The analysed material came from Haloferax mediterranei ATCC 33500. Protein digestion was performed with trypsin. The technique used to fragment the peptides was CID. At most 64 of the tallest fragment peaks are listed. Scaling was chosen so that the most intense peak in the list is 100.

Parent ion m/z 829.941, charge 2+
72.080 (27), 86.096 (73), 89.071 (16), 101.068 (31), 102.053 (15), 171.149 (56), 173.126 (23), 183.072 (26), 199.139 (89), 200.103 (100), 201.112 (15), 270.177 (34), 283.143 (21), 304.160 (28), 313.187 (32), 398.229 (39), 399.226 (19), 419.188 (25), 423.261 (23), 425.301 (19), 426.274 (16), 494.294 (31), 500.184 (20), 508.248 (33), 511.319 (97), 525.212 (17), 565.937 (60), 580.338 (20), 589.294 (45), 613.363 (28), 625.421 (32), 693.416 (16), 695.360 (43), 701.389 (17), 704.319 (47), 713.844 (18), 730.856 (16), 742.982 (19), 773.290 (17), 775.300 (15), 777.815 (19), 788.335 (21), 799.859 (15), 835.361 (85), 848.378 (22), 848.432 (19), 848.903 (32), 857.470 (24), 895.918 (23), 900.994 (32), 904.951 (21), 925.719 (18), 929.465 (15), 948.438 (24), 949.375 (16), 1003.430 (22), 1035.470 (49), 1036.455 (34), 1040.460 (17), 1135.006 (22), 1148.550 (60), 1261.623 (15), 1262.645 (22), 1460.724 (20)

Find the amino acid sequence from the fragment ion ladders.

The precursor ion at m/z 829.941 carries charge 2+, so its neutral mass is 1657.867 Da.

Series: y; read from: C-terminus; start: water plus a proton (19.018):
y2 304.160: +285.142 = a gap that fits E + R, or V + W (order open)
y3 419.188: +115.028 = D
y5 589.294: +170.106 = a gap that fits A + V, or G + L/I (order open)
y6 704.319: +115.025 = D
y7 835.361: +131.042 = M
y8 948.438: +113.077 = L/I
y9 1035.470: +87.032 = S
y10 1148.550: +113.080 = L/I
y11 1261.623: +113.073 = L/I
y13 1460.724: +199.101 = a gap that fits A + Q (order open)
MH+ exceeds the last y ion by 198.15, corresponding to a mass that would fit V + V

b ions in order from the N-terminus, measured from a proton (1.007):
b2 199.139: +198.132 = a mass that would fit V + V
b3 270.177: +71.038 = A
b4 398.229: +128.052 = Q
b5 511.319: +113.090 = L/I

These singly charged ions give only part of the sequence: [198.132 Da]AQLLSLMD[170.106 Da]D[285.142 Da]. Any L could be I.

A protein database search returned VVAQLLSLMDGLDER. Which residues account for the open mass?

198.132: VV, 198.137 by calculation
170.106: GL, 170.106 by calculation
285.142: ER, 285.144 by calculation
Peptide mass: 1657.871 Da (calculated).

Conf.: almost certain
Assignments:
| m/z | ion |
|---|---|
| 72.080 | imm. V |
| 86.096 | imm. L/I |
| 102.053 | imm. E |
| 171.149 | a2 |
| 199.139 | b2 |
| 270.177 | b3 |
| 304.160 | y2 |
| 313.187 | int AQL |
| 398.229 | b4 |
| 419.188 | y3 |
| 494.294 | b5-NH3 |
| 511.319 | b5 |
| 589.294 | y5 |
| 693.416 | b7-H2O |
| 695.360 | y12 2+ |
| 704.319 | y6 |
| 730.856 | y13 2+ |
| 835.361 | y7 |
| 948.438 | y8 |
| 1035.470 | y9 |
| 1148.550 | y10 |
| 1261.623 | y11 |
| 1460.724 | y13 |